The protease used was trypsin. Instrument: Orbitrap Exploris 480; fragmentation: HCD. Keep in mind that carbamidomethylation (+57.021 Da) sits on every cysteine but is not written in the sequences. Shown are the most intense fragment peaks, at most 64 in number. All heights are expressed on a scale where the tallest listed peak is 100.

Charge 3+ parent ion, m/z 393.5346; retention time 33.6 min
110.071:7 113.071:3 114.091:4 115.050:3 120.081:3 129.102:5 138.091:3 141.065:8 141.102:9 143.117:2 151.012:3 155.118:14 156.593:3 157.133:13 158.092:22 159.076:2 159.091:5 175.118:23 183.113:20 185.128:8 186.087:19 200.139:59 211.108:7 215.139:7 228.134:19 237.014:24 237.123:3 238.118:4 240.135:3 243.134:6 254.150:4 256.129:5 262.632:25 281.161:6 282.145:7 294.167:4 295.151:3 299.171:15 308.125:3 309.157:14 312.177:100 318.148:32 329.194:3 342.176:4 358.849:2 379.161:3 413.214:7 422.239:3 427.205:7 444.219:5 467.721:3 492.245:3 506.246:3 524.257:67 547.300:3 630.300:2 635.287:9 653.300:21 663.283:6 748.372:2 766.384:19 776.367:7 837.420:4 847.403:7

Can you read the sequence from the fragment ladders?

Taking the precursor at m/z 393.5346 with its charge of 3+, we get a neutral mass of 1177.582 Da.

y ladder from the C-terminus, baseline water + proton = 19.018:
y1 175.118: +156.100 = R
y2 312.177: +137.059 = H
y3 427.205: +115.028 = D
y4 524.257: +97.052 = P
y5 653.300: +129.043 = E
y6 766.384: +113.084 = L/I
y7 837.420: +71.036 = A
Going from the last y ion to the whole peptide (MH+): 341.17 = a gap, left open

The b series goes from the N-terminus, and its starting value is a proton (1.007):
b2 228.134: +227.127 = a gap consistent with A + R, or L/I + N, or Q + V
b3 342.176: +114.042 = N
b4 413.214: +71.038 = A

Together the steps give <gap 227.127>NALEPDHR, with each open stretch written as its mass. I and L are not distinguished.

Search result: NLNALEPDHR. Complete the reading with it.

Gap 227.127 -> NL (227.127)
Whole peptide: calculated 1177.584 Da, measured 1177.582.

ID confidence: near certain, 99%
Peak annotations: 110.071 [immonium H], 156.593 [y2++], 157.133 [int. AL-CO], 158.092 [y1-NH3+], 175.118 [y1+], 185.128 [int. AL], 186.087 [int. NA], 200.139 [a2+], 211.108 [b2-NH3+], 215.139 [int. LE-CO], 228.134 [b2+], 243.134 [int. LE], 262.632 [y4++], 294.167 [y2-H2O+], 295.151 [y2-NH3+], 299.171 [int. LNA], 312.177 [y2+], 318.148 [y5-H2O++], 342.176 [b3+], 413.214 [b4+], 427.205 [y3+], 467.721 [y8-NH3++], 506.246 [y4-H2O+], 524.257 [y4+], 635.287 [y5-H2O+], 653.300 [y5+], 748.372 [y6-H2O+], 766.384 [y6+], 837.420 [y7+]